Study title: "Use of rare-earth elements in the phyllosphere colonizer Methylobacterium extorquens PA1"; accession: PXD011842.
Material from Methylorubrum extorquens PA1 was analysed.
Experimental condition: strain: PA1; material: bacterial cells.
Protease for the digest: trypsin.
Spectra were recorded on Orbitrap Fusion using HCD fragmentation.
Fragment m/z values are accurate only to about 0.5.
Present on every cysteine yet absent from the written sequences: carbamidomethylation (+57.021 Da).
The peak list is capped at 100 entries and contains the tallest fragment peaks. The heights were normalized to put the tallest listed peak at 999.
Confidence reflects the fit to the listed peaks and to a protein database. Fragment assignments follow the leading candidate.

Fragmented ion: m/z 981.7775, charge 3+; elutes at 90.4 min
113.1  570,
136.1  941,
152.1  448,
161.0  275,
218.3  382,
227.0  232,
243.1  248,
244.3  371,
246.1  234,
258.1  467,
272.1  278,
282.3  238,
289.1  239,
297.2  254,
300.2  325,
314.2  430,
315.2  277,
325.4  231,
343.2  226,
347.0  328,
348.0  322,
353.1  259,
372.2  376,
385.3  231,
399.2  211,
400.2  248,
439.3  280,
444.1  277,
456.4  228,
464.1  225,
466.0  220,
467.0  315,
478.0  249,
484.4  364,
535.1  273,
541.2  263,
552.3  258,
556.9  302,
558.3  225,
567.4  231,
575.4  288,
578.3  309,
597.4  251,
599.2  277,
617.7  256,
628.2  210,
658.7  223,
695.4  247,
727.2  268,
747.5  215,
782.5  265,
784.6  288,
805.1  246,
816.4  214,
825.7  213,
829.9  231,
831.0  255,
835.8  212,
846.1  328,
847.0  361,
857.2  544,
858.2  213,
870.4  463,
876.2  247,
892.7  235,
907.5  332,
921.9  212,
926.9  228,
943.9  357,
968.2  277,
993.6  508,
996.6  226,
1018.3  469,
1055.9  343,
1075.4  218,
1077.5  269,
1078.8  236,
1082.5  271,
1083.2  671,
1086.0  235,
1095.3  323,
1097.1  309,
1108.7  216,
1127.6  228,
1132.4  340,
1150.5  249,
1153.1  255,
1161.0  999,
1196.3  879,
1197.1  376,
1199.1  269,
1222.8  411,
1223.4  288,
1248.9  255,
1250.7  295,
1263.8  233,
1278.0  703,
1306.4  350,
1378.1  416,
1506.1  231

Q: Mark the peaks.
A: [(136.1, "Imm-Y"), (161.0, "a2"), (218.3, "y2"), (246.1, "b3"), (372.2, "b5-H2O or y4-H2O"), (535.1, "b6-H2O"), (847.0, "y14^2+"), (1018.3, "y17^2+"), (1082.5, "y18^2+ or b20^2+"), (1127.6, "y10"), (1132.4, "y19^2+"), (1161.0, "y20^2+"), (1196.3, "y21^2+"), (1278.0, "y22^2+ or b23^2+"), (1306.4, "y23^2+ or b24^2+"), (1378.1, "y25^2+")]

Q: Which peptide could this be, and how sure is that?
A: GMGSGYAGVENEVFFRDNTMMLFGDAK
Reliability: 99%

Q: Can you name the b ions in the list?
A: b3.

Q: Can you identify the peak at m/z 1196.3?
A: Peak at m/z 1196.3, assigned y21^2+: the last 21 residues (AGVENEVFFRDNTMMLFGDAK), charge 2+.

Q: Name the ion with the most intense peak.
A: The signal at m/z 1161.0 is annotated y20^2+: the last 20 residues (GVENEVFFRDNTMMLFGDAK), charge 2+.

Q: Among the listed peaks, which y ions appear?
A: y2, y10, y14, y17, y19, y20, y21 and y25.